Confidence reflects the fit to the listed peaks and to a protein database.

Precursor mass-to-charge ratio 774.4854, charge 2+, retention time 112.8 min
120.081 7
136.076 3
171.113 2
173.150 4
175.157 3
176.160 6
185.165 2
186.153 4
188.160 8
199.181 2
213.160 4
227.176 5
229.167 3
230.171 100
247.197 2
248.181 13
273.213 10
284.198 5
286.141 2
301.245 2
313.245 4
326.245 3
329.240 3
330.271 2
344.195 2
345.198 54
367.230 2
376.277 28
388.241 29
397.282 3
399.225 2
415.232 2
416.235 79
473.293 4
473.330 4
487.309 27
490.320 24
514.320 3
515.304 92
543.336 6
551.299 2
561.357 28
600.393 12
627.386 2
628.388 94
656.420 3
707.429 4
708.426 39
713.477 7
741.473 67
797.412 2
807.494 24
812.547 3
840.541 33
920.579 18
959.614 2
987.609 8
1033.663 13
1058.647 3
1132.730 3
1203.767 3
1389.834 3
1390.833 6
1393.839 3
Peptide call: [TMT6plex]-DAVLLVFANK[TMT6plex]
Probability correct: 99%
Alternative assignments: n/a
Molecular formula: C67[13C]8H124N14[15N]2O18
Bonds covered: 9 of 9
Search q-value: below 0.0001
Precursor neutral mass: 1546.956 Da
Identified fragments: y(1) 376.28, y(2) 490.32, y(3) 561.36, y(4) 708.43, y(5) 807.49, y(6) 920.58, y(7) 1033.66, y(8) 1132.73, y(9) 1203.77, b(1) 345.20, b(2) 416.24, b(3) 515.30, b(4) 628.39, b(5) 741.47, b(6) 840.54, b(7) 987.61, b(8) 1058.65, y(2)-17 473.29, a(2) 388.24, a(3) 487.31, a(4) 600.39, a(5) 713.48, a(6) 812.55, a(7) 959.61, internal-AV 171.11, internal-VL-28 185.17, internal-LL-28 199.18, internal-VL 213.16, internal-LL 227.18, internal-AVL 284.20, internal-VLL 326.25, internal-AVLL 397.28, imm(F) 120.08, cleaved tag 230.17

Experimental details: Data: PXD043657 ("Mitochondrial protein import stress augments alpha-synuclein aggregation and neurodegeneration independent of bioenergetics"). Sample origin: Mus musculus. Triton X-100 insoluble spinal cord fraction, EasyPep trypsin/Lys-C digestion, TMT labelling, pooled, high-pH reversed-phase fractionation into 8 fractions, 135 min nanoLC gradient, Orbitrap Fusion Lumos, MS2 at 50k resolution. Recorded for this sample: material: spinal cord, Triton X-100 insoluble fraction; extract: 0.5% Triton X-100 insoluble fraction. Digestion was done with trypsin. Data were collected on Orbitrap Fusion Lumos.